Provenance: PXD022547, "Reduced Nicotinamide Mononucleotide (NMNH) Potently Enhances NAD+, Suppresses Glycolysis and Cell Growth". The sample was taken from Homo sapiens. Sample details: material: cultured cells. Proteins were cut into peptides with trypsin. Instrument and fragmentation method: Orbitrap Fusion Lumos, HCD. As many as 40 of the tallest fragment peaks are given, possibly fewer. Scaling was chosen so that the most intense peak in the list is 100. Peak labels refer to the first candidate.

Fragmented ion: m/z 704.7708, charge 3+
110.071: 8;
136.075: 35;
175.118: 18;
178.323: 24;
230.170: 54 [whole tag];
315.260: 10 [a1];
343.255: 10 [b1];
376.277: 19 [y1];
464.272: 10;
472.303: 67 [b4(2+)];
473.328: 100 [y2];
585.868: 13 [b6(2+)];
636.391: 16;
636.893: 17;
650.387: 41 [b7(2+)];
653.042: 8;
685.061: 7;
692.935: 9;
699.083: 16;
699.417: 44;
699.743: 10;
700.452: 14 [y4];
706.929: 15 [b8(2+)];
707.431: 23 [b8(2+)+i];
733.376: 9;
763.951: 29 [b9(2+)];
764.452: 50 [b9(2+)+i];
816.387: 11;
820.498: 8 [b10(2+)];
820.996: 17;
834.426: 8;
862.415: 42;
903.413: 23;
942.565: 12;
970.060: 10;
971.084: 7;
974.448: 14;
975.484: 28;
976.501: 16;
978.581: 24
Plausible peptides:
  [+229.1629]-IQK[+229.1629]DINELNLPK[+229.1629], 0.99
Calculated monoisotopic mass: 2111.2923 Da; Matched intensity: 51%; Bonds covered: 8 of 11; Protein's organism: Homo sapiens; Order taken from the database: Q2-D4, I5-N6